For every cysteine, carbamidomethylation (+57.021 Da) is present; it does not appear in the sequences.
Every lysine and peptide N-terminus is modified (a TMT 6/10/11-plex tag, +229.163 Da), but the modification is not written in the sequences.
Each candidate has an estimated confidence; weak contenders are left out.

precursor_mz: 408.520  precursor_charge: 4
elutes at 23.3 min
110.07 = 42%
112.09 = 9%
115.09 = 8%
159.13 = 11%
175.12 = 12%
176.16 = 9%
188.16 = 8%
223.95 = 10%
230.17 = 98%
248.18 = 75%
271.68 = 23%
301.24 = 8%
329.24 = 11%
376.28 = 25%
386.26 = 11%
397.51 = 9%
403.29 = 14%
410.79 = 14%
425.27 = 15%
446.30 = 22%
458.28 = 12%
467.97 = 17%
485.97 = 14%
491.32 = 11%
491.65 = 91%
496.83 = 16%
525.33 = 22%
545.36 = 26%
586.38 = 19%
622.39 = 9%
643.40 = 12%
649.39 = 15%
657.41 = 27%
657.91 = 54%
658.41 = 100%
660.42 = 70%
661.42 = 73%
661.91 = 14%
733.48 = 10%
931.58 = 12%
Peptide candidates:
  VGRPTASKK (confidence 99%)
Modified residues: only the fixed ones; Matched intensity: 29%; Cleavages seen: 7 of 8; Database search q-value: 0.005; Species: Mus musculus; Observed mass: 1630.051 Da; Order taken from the database: S7-K8
Peak annotations:
  112.09 imm(R-NH3)
  230.17 cleaved tag
  271.68 b3 2+
  301.24 a1
  329.24 b1
  376.28 y1
  386.26 b2
  410.79 y3 2+
  446.30 y4 2+
  496.83 y5 2+
  525.33 b3-NH3
  545.36 y6 2+
  622.39 b4-NH3
  643.40 y8-NH3 2+

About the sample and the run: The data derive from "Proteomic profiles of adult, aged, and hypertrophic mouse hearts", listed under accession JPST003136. The sample was sourced from Mus musculus. Experimental condition: strain: C57BL/6J; material: heart left ventricle. enzyme=trypsin. Data were collected with HCD fragmentation on Q Exactive.